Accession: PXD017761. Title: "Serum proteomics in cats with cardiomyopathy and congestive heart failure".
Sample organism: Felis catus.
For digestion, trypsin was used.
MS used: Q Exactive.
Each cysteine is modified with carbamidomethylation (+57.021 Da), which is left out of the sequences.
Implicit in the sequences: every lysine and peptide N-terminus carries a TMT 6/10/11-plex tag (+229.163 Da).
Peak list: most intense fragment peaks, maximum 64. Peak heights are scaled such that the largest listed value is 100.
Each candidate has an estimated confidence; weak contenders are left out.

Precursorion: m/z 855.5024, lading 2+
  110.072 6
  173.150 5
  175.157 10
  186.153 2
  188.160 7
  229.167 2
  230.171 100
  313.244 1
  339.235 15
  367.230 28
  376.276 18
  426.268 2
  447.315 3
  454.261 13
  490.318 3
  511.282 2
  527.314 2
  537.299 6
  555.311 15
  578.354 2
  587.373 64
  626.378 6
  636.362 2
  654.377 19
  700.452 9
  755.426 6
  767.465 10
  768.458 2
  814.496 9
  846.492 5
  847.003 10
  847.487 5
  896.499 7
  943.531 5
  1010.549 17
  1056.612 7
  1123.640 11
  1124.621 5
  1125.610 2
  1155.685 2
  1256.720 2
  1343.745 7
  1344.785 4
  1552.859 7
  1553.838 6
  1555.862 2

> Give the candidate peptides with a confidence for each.
HSTVLENLPNK
P(correct): 0.99

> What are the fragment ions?
y1 376.276
y2 490.318
y3 587.373
y4 700.452
y5 814.496
y6 943.531
y7 1056.612
y8 1155.685
y8^2 578.354
y9 1256.720
b1 367.230
b2 454.261
b3 555.311
b4 654.377
b5 767.465
b6 896.499
b7 1010.549
b8 1123.640
b3-H2O 537.299
b4-H2O 636.362
a1 339.235
a2 426.268
a3 527.314
a4 626.378
parent-H2O^2 846.492
parent-NH3^2 847.003
Imm-H 110.072
whole tag 230.171

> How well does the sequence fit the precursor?
The calculated m/z is 855.5012, so the error is +1.5 ppm.

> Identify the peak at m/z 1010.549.
m/z 1010.549, ion b7, the first 7 residues (HSTVLEN), charge 1+.